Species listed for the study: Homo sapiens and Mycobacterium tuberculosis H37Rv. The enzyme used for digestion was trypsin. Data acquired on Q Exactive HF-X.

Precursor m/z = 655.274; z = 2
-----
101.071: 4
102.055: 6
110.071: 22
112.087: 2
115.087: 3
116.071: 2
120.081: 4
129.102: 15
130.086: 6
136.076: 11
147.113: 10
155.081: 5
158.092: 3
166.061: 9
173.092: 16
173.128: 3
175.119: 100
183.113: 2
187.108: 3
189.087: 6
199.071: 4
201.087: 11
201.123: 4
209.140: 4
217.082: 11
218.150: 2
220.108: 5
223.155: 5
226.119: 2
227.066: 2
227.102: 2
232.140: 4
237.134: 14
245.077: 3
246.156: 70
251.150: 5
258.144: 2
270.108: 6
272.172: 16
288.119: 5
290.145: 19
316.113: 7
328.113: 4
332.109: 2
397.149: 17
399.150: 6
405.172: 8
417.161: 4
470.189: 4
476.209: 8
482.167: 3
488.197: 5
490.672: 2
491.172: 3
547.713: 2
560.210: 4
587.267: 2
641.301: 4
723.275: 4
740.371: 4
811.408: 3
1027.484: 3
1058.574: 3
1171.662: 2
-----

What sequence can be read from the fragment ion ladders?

The precursor ion (m/z 655.274, charge 2+) has a neutral mass of 1308.533 Da.

y ladder as read from the C-terminus, with water plus a proton (19.018) as the base:
y1 175.119: +156.101 = R
y2 246.156: +71.037 = A
y3 397.149: +150.993 = C(+47.98)
y4 560.210: +163.061 = Y
y5 723.275: +163.065 = Y
Between the last y ion and the whole peptide (MH+): 586.27 = a stretch that the mass alone does not identify

b ladder as read from the N-terminus, with a proton (1.007) as the base:
b2 201.087: +200.080 = a gap, perhaps A + E
b3 316.113: +115.026 = D
b4 417.161: +101.048 = T
b5 488.197: +71.036 = A
b6 587.267: +99.070 = V

Result: <200.080>DTAVYYC[Trioxidation]AR, incomplete where a mass is shown.

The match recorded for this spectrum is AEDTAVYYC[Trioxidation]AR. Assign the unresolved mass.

- AE: calculated 200.080, observed 200.080
The whole peptide comes to 1308.529 Da, against 1308.533 measured.

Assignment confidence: fairly confident, 90%
What each peak is: [(175.119, "y1 +R"), (246.156, "y2 +A"), (397.149, "y3 +C[Trioxidation]"), (560.210, "y4 +Y"), (723.275, "y5 +Y"), (201.087, "b2 +AE"), (316.113, "b3 +D"), (417.161, "b4 +T"), (488.197, "b5 +A"), (587.267, "b6 +V"), (158.092, "y1-NH3"), (399.150, "b4-H2O"), (470.189, "b5-H2O"), (173.092, "a2"), (288.119, "a3"), (189.087, "int DT-CO"), (199.071, "int DT-H2O"), (217.082, "int DT"), (227.066, "int ED-H2O"), (245.077, "int ED"), (102.055, "immonium E"), (112.087, "immonium R-NH3"), (136.076, "immonium Y")]